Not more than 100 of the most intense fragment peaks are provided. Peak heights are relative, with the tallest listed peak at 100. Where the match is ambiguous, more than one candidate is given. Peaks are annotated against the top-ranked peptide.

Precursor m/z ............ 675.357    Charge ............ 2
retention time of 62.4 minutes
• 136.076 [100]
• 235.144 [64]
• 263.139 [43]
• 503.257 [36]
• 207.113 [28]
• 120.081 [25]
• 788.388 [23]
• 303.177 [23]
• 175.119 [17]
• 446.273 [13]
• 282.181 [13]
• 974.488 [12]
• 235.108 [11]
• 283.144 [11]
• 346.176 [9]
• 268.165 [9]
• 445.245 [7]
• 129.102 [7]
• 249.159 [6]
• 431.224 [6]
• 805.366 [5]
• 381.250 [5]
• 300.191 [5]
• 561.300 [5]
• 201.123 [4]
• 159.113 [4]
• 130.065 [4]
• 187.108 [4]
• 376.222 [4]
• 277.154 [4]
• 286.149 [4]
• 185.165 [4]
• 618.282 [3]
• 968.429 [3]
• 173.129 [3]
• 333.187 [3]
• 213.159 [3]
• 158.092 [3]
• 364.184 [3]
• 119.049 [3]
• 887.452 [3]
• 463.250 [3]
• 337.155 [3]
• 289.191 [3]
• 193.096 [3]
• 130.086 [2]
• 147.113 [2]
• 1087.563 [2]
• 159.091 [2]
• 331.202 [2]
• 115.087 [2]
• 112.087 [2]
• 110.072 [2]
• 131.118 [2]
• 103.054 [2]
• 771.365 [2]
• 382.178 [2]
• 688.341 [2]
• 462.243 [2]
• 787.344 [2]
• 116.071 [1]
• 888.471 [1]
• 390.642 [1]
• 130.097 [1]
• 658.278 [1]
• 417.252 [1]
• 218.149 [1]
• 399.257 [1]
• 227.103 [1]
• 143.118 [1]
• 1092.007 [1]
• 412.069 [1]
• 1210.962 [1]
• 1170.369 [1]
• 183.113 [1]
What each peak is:
mz,ion
112.087,imm R-NH3
136.076,imm Y
158.092,y1-NH3
159.113,int(SV-CO)
173.129,int(IS-CO)
175.119,y1
183.113,int(IS-H2O)
185.165,int(VL-CO)
187.108,int(SV)
201.123,int(IS)
213.159,int(VL)
235.144,a2
249.159,int(YI-CO)
263.139,b2
277.154,int(YI)
282.181,int(ISV-H2O)
286.149,y2-NH3
300.191,int(ISV)
303.177,y2
346.176,int(YIS-H2O)
364.184,int(YIS)
376.222,b3
445.245,b4-H2O
463.250,b4
503.257,y4
618.282,y5
658.278,y6-NH3
771.365,y7-NH3
788.388,y7
887.452,y8
974.488,y9
1087.563,y10
Proposed peptide: VYISVLGDAEQR
Chance of being right: 0.99
Alternative assignments: none in contention
PTMs: none
Monoisotopic mass: 1348.6987 Da
Share of listed intensity explained: 69%
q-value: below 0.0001
Taxon: Priestia megaterium
Observed mass: 1348.699 Da
Residues whose order the peaks leave open: V1-Y2, L6-G7, A9-E10

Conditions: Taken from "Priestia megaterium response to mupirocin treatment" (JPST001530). Source organism: Priestia megaterium NBRC 15308 = ATCC 14581. Conditions of this sample: strain: NBRC 15308 (ATCC 14581). The digesting enzyme was trypsin. These spectra were measured on Q Exactive.